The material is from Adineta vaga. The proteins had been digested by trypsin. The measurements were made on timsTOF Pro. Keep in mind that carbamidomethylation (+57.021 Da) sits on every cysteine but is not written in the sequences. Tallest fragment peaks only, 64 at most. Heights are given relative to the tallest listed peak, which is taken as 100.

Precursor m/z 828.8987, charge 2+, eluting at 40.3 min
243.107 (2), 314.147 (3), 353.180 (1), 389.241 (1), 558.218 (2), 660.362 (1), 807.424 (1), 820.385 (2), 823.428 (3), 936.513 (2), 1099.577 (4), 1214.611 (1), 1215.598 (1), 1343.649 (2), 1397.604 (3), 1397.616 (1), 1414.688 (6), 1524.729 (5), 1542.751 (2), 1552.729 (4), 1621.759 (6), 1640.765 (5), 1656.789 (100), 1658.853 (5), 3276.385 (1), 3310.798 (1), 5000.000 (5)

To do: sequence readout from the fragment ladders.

Precursor: m/z 828.8987; charge: 2+; neutral mass: 1655.783 Da.

y series, reading in from the C-terminus, initial value water plus a proton (19.018):
y ion 389.241: +370.223 = an unresolved gap
y ion 660.362: +271.121 = possibly D + R
y ion 823.428: +163.066 = Y
y ion 936.513: +113.085 = L/I
y ion 1099.577: +163.064 = Y
y ion 1214.611: +115.034 = D
y ion 1343.649: +129.038 = E
y ion 1414.688: +71.039 = A
y ion 1542.751: +128.063 = Q
Gap between the last y ion and the whole peptide (MH+): 114.04 = N

The b ions, taken from the N-terminus, build up from a proton (1.007):
b2 243.107: +242.100 = possibly N + Q
b3 314.147: +71.040 = A
b5 558.218: +244.071 = possibly D + E, or M(+15.99) + P
b ion 1397.604: +839.386 = an unresolved gap
Gap between the last b ion and the whole peptide (MH+, less water): 241.18 = possibly K + L/I

Given the precursor mass, the b ion at 1397.604 and the y ion at 389.241 break bonds that are 129.05 apart: E

Putting the steps together: NQAEDYLY(271.121 Da)E(241.18 Da). This is not a full sequence. Each L may be isoleucine.

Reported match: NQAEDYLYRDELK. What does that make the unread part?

The gap of 271.121 is RD, calculated 271.128.
The gap of 241.18 is LK, calculated 241.179.
Peptide mass: 1655.779 Da (calculated).

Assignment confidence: very strong
Ion assignments: 389.24 (y(3)) | 660.36 (y(5)) | 823.43 (y(6)) | 936.51 (y(7)) | 1099.58 (y(8)) | 1214.61 (y(9)) | 1343.65 (y(10)) | 1414.69 (y(11)) | 1542.75 (y(12)) | 243.11 (b(2)) | 314.15 (b(3)) | 558.22 (b(5)) | 1397.60 (b(11)) | 1524.73 (y(12)-H2O) | 820.39 (precursor-NH3++) | 1656.79 (precursor)